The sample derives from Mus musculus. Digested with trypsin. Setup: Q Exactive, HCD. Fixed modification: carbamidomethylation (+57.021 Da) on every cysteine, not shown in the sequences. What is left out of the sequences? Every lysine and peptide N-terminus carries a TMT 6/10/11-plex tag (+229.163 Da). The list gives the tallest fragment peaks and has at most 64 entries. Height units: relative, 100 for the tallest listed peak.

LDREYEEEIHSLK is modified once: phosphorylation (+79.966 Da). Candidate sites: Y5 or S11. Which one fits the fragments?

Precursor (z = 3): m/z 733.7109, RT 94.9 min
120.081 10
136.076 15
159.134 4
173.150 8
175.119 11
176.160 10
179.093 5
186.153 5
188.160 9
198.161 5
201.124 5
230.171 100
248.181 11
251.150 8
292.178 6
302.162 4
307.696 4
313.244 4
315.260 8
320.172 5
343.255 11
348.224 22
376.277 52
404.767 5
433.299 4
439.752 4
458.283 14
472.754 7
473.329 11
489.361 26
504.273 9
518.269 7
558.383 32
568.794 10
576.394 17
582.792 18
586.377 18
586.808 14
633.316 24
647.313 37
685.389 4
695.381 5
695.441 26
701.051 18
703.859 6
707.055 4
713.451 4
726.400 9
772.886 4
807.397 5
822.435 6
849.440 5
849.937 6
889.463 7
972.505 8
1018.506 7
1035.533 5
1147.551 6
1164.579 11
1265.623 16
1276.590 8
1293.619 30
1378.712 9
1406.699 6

A modification at S11 accounts for b7++ at 582.792, b8++ at 647.313 and b8+ at 1293.619, whereas one at Y5 does not. With the modification at S11, the peptide reads LDREYEEEIHS[+79.9663]LK.

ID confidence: very likely, 85%
Alternatives: LDREEYEEIHS[+79.9663]LK (long shot, 15%)
Peak assignments (first sequence): 136.076 -> imm. Y | 230.171 -> intact tag | 251.150 -> internal IH | 307.696 -> b3++ | 315.260 -> a1+ | 320.172 -> y3-NH3++ | 343.255 -> b1+ | 348.224 -> y4-H3PO4++ | 376.277 -> y1+ | 404.767 -> y5-H3PO4++ | 458.283 -> b2+ | 489.361 -> y2+ | 518.269 -> b6++ | 558.383 -> y3-H3PO4+ | 582.792 -> b7++ | 647.313 -> b8++ | 695.441 -> y4-H3PO4+ | 701.051 -> prec-H3PO4+++ | 703.859 -> b9++ | 726.400 -> b4-NH3+ | 822.435 -> y11-H3PO4++ | 889.463 -> b5-NH3+ | 1018.506 -> b6-NH3+ | 1035.533 -> b6+ | 1147.551 -> b7-NH3+ | 1164.579 -> b7+ | 1265.623 -> a8+ | 1276.590 -> b8-NH3+ | 1293.619 -> b8+ | 1378.712 -> a9+ | 1406.699 -> b9+